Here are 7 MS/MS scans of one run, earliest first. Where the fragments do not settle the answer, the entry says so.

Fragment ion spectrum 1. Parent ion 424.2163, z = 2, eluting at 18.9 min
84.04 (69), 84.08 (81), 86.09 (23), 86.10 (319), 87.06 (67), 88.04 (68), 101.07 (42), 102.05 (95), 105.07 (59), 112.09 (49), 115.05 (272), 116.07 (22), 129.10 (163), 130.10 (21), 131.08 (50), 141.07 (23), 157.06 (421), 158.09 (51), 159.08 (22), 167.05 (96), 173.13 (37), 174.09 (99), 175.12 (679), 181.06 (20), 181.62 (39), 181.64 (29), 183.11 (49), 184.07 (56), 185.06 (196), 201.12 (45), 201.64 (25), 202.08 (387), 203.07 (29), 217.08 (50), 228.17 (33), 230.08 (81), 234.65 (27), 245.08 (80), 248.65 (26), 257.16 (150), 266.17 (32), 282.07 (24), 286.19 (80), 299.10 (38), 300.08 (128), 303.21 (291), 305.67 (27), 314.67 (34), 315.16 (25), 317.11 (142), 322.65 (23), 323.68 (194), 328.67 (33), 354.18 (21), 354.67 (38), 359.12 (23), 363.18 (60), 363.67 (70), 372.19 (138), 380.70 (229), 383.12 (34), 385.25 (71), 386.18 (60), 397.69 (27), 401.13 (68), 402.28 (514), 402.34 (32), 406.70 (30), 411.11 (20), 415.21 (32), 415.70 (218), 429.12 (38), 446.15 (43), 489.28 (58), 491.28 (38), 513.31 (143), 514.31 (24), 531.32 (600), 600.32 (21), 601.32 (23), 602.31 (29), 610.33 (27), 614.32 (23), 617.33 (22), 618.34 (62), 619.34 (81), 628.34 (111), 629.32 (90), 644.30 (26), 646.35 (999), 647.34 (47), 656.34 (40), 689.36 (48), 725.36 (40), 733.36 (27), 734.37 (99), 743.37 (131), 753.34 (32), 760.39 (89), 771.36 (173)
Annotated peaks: 84.04 is imm E-H2O, 84.08 is imm K-NH3, 87.06 is imm N, 88.04 is imm D, 102.05 is imm E, 112.09 is imm R-NH3, 158.09 is y1-NH3, 174.09 is a2, 175.12 is y1, 184.07 is b2-H2O, 185.06 is b2-NH3, 202.08 is b2, 217.08 is internal DE-CO, 228.17 is internal VK, 230.08 is internal ND, 245.08 is internal DE, 257.16 is y4-H2O++, 266.17 is y4++, 286.19 is y2-NH3, 299.10 is b3-H2O, 300.08 is b3-NH3, 303.21 is y2, 314.67 is y5-H2O++, 315.16 is y5-NH3++, 317.11 is b3, 323.68 is y5++, 359.12 is internal NDE, 372.19 is y6-NH3++, 380.70 is y6++, 385.25 is y3-NH3, 402.28 is y3, 415.21 is parent-H2O++, 415.70 is parent-NH3++, 429.12 is b4-NH3, 446.15 is b4, 513.31 is y4-H2O, 531.32 is y4, 628.34 is y5-H2O, 629.32 is y5-NH3, 646.35 is y5, 743.37 is y6-NH3, 760.39 is y6
Best match: SNDEVKR
ID confidence: secure, 99%
Explained intensity: 67% | Bonds covered: 6 of 6 | Precursor neutral mass: 846.418 Da | Residues whose order the peaks leave open: none

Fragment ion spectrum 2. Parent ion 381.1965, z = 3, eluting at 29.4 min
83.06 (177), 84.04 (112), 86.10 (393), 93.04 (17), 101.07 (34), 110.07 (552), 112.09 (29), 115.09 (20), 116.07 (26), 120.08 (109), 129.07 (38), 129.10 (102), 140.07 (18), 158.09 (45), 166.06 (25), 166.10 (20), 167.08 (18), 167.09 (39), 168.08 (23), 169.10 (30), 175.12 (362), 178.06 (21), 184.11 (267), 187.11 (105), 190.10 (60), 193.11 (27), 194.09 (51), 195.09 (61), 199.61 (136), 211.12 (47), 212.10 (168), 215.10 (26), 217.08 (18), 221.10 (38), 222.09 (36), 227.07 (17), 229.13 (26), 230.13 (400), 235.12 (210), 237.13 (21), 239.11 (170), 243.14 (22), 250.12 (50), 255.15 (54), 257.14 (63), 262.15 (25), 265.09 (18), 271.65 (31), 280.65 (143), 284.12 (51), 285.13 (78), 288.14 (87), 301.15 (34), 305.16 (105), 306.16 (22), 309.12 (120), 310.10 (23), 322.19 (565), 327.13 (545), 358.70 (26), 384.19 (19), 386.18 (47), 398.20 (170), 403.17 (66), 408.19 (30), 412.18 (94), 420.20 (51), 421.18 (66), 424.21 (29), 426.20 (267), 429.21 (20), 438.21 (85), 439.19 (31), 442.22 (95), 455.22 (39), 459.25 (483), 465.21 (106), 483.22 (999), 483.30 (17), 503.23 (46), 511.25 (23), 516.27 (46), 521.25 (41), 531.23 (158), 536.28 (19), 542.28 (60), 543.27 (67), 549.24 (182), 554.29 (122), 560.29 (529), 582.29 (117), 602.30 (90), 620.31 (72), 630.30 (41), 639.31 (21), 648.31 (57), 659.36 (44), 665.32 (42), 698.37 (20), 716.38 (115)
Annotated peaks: 84.04 is imm Q-NH3, 101.07 is a1, 110.07 is imm H, 112.09 is imm R-NH3, 120.08 is imm F, 158.09 is y1-NH3, 175.12 is y1, 184.11 is a2, 187.11 is internal DV-CO, 194.09 is b2-H2O, 211.12 is internal TH-CO, 212.10 is b2, 215.10 is internal DV, 221.10 is internal TH-H2O, 230.13 is y3++, 239.11 is internal TH, 257.14 is internal HF-CO, 271.65 is y4-H2O++, 280.65 is y4++, 285.13 is internal HF, 305.16 is y2-NH3, 309.12 is b3-H2O, 310.10 is b3-NH3, 322.19 is y2, 327.13 is b3, 358.70 is y6++, 386.18 is internal THF, 398.20 is a4, 408.19 is b4-H2O, 426.20 is b4, 442.22 is y3-NH3, 455.22 is a5, 459.25 is y3, 465.21 is b5-H2O, 483.22 is b5, 542.28 is y4-H2O, 543.27 is y4-NH3, 554.29 is a6, 560.29 is y4, 582.29 is b6, 659.36 is y5, 665.32 is b7-H2O, 698.37 is y6-H2O, 716.38 is y6
Best match: QT[Dehydrated]DVGVTHFR
ID confidence: favoured, 75%
Alternative assignments: QTD[Dehydrated]VGVTHFR - outside chance, 5%
Same sequence; the site is what is uncertain.
Precursor neutral mass: 1140.568 Da

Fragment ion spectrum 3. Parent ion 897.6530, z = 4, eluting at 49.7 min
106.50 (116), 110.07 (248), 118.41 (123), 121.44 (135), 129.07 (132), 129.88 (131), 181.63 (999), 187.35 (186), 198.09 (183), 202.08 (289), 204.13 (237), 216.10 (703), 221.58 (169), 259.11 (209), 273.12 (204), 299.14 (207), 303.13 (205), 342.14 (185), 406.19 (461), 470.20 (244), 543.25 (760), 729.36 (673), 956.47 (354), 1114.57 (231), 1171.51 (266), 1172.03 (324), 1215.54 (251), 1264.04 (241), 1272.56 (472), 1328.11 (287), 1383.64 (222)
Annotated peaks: 110.07 is imm H, 129.07 is internal GA, 198.09 is b2-H2O, 202.08 is internal NS, 204.13 is y2, 216.10 is b2, 259.11 is internal NSG, 273.12 is internal NSA, 303.13 is b3, 342.14 is b4-H2O, 406.19 is y4, 470.20 is b6-H2O, 543.25 is y5, 729.36 is y7, 956.47 is y9, 1171.51 is y23++, 1383.64 is y14-H2O
Best match: TNSGGASQTIQNSGNQFDAHGNSAESANISVHSN[Deamidated]GK
ID confidence: uncertain, 60%
Precursor neutral mass: 3586.583 Da

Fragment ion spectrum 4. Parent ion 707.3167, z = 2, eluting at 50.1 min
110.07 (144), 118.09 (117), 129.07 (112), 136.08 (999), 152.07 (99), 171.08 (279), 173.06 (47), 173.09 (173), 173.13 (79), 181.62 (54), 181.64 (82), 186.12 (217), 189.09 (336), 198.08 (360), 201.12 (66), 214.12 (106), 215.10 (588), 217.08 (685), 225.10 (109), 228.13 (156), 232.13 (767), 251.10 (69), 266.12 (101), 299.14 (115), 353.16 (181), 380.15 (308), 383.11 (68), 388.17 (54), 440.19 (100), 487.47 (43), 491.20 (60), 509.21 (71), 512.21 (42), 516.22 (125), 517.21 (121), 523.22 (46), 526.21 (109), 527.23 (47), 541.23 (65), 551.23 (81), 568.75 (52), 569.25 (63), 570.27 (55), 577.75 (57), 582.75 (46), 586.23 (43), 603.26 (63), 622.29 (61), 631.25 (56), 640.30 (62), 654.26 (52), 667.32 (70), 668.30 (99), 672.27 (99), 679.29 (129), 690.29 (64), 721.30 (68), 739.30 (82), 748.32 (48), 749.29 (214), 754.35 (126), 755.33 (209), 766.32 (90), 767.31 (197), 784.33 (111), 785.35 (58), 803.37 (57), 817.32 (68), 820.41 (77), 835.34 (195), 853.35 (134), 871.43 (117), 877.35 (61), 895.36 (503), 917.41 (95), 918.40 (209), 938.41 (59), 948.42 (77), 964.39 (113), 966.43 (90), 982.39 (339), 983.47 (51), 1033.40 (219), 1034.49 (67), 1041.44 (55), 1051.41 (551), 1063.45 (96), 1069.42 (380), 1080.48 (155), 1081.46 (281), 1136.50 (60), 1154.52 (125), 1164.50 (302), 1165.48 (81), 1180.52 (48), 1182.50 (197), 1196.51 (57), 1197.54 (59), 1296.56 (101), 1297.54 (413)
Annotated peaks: 110.07 is imm H, 118.09 is y1, 136.08 is imm Y, 173.13 is internal SL-CO, 189.09 is a2, 201.12 is internal SL, 214.12 is y2-H2O, 215.10 is y2-NH3, 217.08 is b2, 225.10 is internal SH, 228.13 is internal LN, 232.13 is y2, 251.10 is internal YS, 266.12 is internal HQ, 353.16 is internal SHQ, 380.15 is b3, 440.19 is internal SHQS, 516.22 is internal YSHQ, 526.21 is b9-H2O++, 551.23 is internal YYSH, 582.75 is b10-H2O++, 739.30 is a6, 749.29 is b6-H2O, 767.31 is b6, 871.43 is y8, 877.35 is b7-H2O, 895.36 is b7, 964.39 is b8-H2O, 982.39 is b8, 1034.49 is y9, 1051.41 is b9-H2O, 1069.42 is b9, 1164.50 is b10-H2O, 1165.48 is b10-NH3, 1180.52 is y10-NH3, 1182.50 is b10, 1197.54 is y10, 1296.56 is b11
Best match: TDYYSHQSSLNV
ID confidence: secure, 99%
Explained intensity: 57% | Bonds covered: 9 of 11 | Precursor neutral mass: 1412.619 Da | Residues whose order the peaks leave open: T1-D2, S5-H6

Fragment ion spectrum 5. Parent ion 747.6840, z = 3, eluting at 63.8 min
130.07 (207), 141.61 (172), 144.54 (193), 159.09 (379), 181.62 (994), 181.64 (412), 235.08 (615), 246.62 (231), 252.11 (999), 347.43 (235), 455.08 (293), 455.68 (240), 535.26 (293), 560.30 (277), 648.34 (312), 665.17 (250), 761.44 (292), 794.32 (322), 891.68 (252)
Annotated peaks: 159.09 is imm W, 235.08 is b2-NH3, 252.11 is b2, 535.26 is b5, 648.34 is b6, 761.44 is b7, 794.32 is y8
Best match: NHPSVIIWSLGNESGHGANHD
ID confidence: probable, 90%
Explained intensity: 46% | Bonds covered: 5 of 20 | Organism: Escherichia coli | Precursor neutral mass: 2240.030 Da | Residues whose order the peaks leave open: N1-H2, P3-V5, W8-E13, S14-D21

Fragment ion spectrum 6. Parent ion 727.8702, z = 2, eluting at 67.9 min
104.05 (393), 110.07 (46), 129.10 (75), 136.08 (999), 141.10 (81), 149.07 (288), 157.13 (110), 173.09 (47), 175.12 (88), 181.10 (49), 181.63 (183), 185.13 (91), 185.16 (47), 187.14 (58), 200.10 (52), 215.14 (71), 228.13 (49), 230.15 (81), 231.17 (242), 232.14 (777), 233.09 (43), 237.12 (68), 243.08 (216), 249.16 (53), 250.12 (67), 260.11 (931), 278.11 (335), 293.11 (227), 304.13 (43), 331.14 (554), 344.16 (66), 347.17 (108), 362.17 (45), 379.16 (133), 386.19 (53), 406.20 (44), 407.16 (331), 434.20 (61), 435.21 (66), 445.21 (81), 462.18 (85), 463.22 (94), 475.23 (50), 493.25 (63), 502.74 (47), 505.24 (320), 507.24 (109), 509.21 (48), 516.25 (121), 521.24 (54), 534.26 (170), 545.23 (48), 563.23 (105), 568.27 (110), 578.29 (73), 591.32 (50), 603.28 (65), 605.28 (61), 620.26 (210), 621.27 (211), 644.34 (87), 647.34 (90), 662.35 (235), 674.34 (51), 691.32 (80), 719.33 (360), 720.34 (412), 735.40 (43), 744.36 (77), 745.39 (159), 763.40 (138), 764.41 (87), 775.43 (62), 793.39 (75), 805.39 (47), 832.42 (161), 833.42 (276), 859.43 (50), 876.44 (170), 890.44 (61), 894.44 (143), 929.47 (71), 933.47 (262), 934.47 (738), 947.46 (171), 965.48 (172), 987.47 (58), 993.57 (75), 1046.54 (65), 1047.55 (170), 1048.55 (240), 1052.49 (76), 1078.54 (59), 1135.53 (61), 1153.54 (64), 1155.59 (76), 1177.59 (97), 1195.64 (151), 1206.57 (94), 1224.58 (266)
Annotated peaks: 104.05 is imm M, 136.08 is imm Y, 231.17 is y2, 243.08 is b2-NH3, 260.11 is b2, 304.13 is internal AMT, 331.14 is b3, 344.16 is internal PTY-H2O, 362.17 is internal PTY, 386.19 is b7-NH3++, 462.18 is b4, 463.22 is internal PTYT, 545.23 is b5-H2O, 563.23 is b5, 568.27 is b10-H2O++, 647.34 is internal PTYTAI, 662.35 is y12++, 691.32 is b6, 764.41 is y7, 993.57 is y9, 1052.49 is b9, 1135.53 is b10-H2O, 1153.54 is b10, 1195.64 is y11, 1206.57 is b11-H2O, 1224.58 is b11
Best match: MQAMTKPTYTAIV
ID confidence: secure, 99%
Explained intensity: 34% | Bonds covered: 9 of 12 | Precursor neutral mass: 1453.726 Da | Residues whose order the peaks leave open: P7-Y9, I12-V13

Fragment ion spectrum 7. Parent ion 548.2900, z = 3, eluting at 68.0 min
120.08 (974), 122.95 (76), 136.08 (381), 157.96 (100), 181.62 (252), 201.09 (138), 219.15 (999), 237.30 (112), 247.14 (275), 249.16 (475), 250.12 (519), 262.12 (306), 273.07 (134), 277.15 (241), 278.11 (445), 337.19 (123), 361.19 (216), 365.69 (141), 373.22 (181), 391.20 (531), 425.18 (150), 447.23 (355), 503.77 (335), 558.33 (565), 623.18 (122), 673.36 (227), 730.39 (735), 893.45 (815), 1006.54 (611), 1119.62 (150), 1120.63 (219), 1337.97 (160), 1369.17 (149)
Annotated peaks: 120.08 is imm F, 136.08 is imm Y, 219.15 is a2, 247.14 is b2, 249.16 is internal YI-CO, 250.12 is internal NY-CO, 262.12 is internal FN, 277.15 is internal YI, 278.11 is internal NY, 337.19 is y6++, 361.19 is b3, 365.69 is y7++, 373.22 is y3, 391.20 is internal NYI, 425.18 is internal FNY, 447.23 is y8++, 503.77 is y9++, 558.33 is y5, 673.36 is y6, 730.39 is y7, 893.45 is y8, 1006.54 is y9, 1119.62 is y10
Best match: VFNYILYGN[Deamidated]GKPTR
ID confidence: secure, 99%
Explained intensity: 87% | Bonds covered: 9 of 13 | Organism: Arabidopsis thaliana | Precursor neutral mass: 1641.848 Da | Residues whose order the peaks leave open: V1-F2, G10-K11, P12-R14

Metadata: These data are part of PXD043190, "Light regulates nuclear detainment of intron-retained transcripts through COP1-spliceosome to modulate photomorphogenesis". The specimen is from Arabidopsis thaliana. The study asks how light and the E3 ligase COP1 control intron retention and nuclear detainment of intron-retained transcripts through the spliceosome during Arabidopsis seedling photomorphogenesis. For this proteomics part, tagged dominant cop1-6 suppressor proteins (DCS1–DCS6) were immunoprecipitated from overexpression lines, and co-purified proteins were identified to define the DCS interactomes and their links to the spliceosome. Conditions of this sample: genotype: DCS3 overexpression (HA tag); treatment: immunoprecipitation bait DCS3 (HA tag). Proteolytic enzyme: trypsin. Measured on Orbitrap Fusion (HCD).